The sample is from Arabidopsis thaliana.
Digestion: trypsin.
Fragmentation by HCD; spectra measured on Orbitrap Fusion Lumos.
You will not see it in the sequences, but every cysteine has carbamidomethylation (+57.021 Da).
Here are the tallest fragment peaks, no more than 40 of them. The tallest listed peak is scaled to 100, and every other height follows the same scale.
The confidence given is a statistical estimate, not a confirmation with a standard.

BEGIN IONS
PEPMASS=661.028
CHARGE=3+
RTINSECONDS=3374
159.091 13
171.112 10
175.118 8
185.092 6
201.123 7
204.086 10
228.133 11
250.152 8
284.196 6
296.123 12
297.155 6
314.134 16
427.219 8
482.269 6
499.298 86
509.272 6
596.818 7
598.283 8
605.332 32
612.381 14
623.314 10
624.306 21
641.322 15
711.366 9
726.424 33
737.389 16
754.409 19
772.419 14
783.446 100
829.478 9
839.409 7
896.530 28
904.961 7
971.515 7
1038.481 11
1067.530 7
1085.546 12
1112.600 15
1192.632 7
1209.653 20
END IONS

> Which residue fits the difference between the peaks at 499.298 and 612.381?
A residue mass of 113.084, that of leucine or isoleucine (L/I), matches the observed gap of 113.083.

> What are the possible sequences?
* INSLSGSIPSEIGNLPNLR (0.99)

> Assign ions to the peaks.
y1 at 175.118 | y4 at 499.298 | y4++ at 250.152 | y5 at 612.381 | y6 at 726.424 | y7 at 783.446 | y8 at 896.530 | y10 at 1112.600 | y11 at 1209.653 | y11++ at 605.332 | b2 at 228.133 | b8 at 772.419 | b11 at 1085.546 | y4-NH3 at 482.269 | y11-NH3 at 1192.632 | y11-NH3++ at 596.818 | b3-H2O at 297.155 | b7-H2O at 641.322 | b8-H2O at 754.409 | b11-H2O at 1067.530 | internal-IG at 171.112 | internal-PS at 185.092 | internal-SL at 201.123 | internal-PSE-H2O at 296.123 | internal-PSE at 314.134 | internal-IPSE at 427.219 | internal-PSEIGN at 598.283

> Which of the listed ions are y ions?
y1, y4, y5, y6, y7, y8, y10 and y11.

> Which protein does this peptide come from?
MDIS1-interacting receptor like kinase 2 (MIK2, Q8VZG8), residues 223 to 241; it is shared, with other genes numbering 3.